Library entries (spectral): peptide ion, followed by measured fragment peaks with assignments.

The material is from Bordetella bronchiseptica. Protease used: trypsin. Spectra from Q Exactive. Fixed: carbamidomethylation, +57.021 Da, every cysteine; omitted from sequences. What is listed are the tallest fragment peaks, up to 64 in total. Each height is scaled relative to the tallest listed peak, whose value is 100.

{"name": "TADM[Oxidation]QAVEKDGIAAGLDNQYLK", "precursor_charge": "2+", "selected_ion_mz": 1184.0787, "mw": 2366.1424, "peaks": [[101.071, 33, "immonium Q"], [104.368, 24], [104.375, 38], [110.072, 21], [129.103, 100, "y1-H2O"], [130.086, 24, "y1-NH3"], [136.076, 36, "immonium Y"], [145.097, 23, "a2"], [147.113, 80, "y1"], [173.092, 41, "b2"], [175.120, 31], [243.109, 24, "int NQ"], [260.196, 68, "y2"], [263.070, 39, "int DM[Oxidation]"], [280.095, 21], [288.119, 60, "b3"], [327.130, 27], [357.176, 22, "int DGIA"], [391.128, 19, "int DM[Oxidation]Q"], [406.173, 24, "int NQY"], [417.480, 28], [423.261, 73, "y3"], [435.153, 41, "b4"], [452.178, 31], [462.165, 43, "int ADM[Oxidation]Q"], [481.200, 22], [499.216, 18, "b5-CH4SO"], [534.300, 23, "y4-NH3"], [552.240, 23], [563.212, 40, "b5"], [570.252, 47, "b6-CH4SO"], [599.292, 20], [616.240, 44, "b6-H2O"], [634.246, 63, "b6"], [665.359, 88, "y5"], [669.324, 28], [670.316, 26], [733.314, 20, "b7"], [745.410, 37], [780.397, 64, "y6"], [798.377, 21], [862.354, 26, "b8"], [950.489, 77, "y8"], [1008.529, 21], [1021.529, 57, "y9"], [1041.487, 20, "b10-CH4SO"], [1092.566, 73, "y10"], [1105.479, 30, "b10"], [1152.070, 48, "p-CH4SO++"], [1159.093, 23], [1212.590, 26], [1262.677, 79, "y12"], [1314.690, 19], [1346.621, 19, "b13"], [1377.693, 68, "y13"], [1379.746, 19], [1400.692, 25], [1505.808, 65, "y14"], [1506.786, 30], [1616.809, 20, "y15-H2O"], [1617.795, 26, "y15-NH3"], [1634.860, 69, "y15"], [1635.835, 59], [1733.890, 39, "y16"]]}
Est. probability: 0.99